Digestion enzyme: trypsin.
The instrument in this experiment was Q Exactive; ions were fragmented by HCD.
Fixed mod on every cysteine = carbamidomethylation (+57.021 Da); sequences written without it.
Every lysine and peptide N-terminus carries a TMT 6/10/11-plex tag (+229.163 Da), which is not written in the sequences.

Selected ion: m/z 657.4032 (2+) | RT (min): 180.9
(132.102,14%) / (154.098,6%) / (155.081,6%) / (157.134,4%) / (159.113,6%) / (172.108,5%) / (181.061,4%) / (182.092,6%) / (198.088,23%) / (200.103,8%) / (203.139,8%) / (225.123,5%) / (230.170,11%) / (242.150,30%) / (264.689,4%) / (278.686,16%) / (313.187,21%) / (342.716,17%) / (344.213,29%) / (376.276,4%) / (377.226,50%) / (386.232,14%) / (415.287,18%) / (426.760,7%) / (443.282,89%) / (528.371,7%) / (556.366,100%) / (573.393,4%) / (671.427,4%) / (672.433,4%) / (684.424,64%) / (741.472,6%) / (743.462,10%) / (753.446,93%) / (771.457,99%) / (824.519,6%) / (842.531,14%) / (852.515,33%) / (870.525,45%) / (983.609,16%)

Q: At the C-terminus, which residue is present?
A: Residue: leucine or isoleucine (L/I).

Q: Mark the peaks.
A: {"132.102": "y1", "203.139": "y2", "344.213": "b1", "443.282": "b2", "556.366": "b3", "684.424": "b4", "771.457": "b5", "870.525": "b6", "983.609": "b7", "313.187": "y3-H2O", "753.446": "b5-H2O", "852.515": "b6-H2O", "415.287": "a2", "528.371": "a3", "743.462": "a5", "842.531": "a6", "172.108": "QA-CO internal", "200.103": "QA internal", "242.150": "IQ internal", "230.170": "tag ion"}

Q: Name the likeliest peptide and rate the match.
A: NVIQSVLQAI (high, 99%)

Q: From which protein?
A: Cytoplasmic FMR1-interacting protein 1 (CYFIP1, Q7L576), residues 505 to 514.

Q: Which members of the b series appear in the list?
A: b1, b2, b3, b4, b5, b6 and b7.

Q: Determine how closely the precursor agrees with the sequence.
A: Referenced to the computed m/z of 657.4031, the error is +0.1 ppm.

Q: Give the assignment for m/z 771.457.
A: The peak at m/z 771.457 belongs to b5, i.e. the first 5 residues (NVIQS), charge 1+.